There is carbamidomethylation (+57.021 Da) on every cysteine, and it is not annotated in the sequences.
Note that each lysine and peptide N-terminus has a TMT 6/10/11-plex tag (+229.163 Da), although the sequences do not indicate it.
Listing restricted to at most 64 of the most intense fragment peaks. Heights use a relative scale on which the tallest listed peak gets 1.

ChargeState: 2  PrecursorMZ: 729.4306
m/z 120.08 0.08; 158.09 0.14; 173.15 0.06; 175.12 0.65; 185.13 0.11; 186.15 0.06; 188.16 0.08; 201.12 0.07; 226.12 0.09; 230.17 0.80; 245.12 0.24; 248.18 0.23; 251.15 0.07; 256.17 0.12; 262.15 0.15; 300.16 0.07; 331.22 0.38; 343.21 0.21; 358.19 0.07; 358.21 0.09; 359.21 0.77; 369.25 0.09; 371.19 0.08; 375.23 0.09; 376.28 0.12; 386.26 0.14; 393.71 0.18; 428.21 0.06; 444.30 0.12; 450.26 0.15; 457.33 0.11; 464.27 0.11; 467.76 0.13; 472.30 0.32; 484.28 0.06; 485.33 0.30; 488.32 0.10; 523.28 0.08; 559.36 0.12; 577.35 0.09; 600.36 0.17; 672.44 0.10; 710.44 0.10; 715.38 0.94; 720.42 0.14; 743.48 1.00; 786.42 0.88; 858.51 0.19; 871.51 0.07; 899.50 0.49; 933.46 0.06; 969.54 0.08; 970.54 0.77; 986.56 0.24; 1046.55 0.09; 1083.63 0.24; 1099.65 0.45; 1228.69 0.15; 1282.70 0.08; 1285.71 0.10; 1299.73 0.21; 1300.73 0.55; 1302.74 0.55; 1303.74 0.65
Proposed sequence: ELQDALALISR, almost certain
Modifications: only the fixed ones | Molecular formula: C61[13C]4H113N16[15N]O20 | Theoretical neutral mass: 1456.8452 Da | Mass error: +1.0 ppm | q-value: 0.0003 | Source protein: Microtubule-actin cross-linking factor 1, isoforms 1/2/3/4/5 (MACF1, Q9UPN3) | Residues: 1619-1629 | Taxon: Homo sapiens | Residues whose order the peaks leave open: none
Ions assigned: {"y1": 175.12, "y2": 262.15, "y3": 375.23, "y4": 488.32, "y5": 559.36, "y6": 672.44, "y7": 743.48, "y8": 858.51, "y9": 986.56, "y10": 1099.65, "b1": 359.21, "b2": 472.30, "b3": 600.36, "b4": 715.38, "b5": 786.42, "b6": 899.50, "b7": 970.54, "b8": 1083.63, "y1-NH3": 158.09, "y2-NH3": 245.12, "y3-NH3": 358.21, "y9-NH3": 969.54, "a1": 331.22, "a2": 444.30, "a6": 871.51, "p-H2O^2": 720.42, "int. AL": 185.13, "int. IS": 201.12, "int. ALA": 256.17, "int. DAL": 300.16, "int. ALAL": 369.25, "int. DALA": 371.19, "int. LQDA": 428.21, "tag ion": 230.17}

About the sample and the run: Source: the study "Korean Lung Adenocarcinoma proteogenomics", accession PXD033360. The biological source of the sample is Homo sapiens. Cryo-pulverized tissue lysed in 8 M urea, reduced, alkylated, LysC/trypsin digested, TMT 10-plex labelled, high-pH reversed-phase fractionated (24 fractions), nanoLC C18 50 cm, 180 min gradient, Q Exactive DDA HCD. The sample: material: lung tissue; clinical group: never-smoker lung adenocarcinoma without EGFR or ALK alteration; extract: tryptic peptides, high-pH reversed-phase fraction, global proteome; fraction: 5. For digestion, trypsin was used. Spectra were acquired by HCD fragmentation; the instrument was Q Exactive.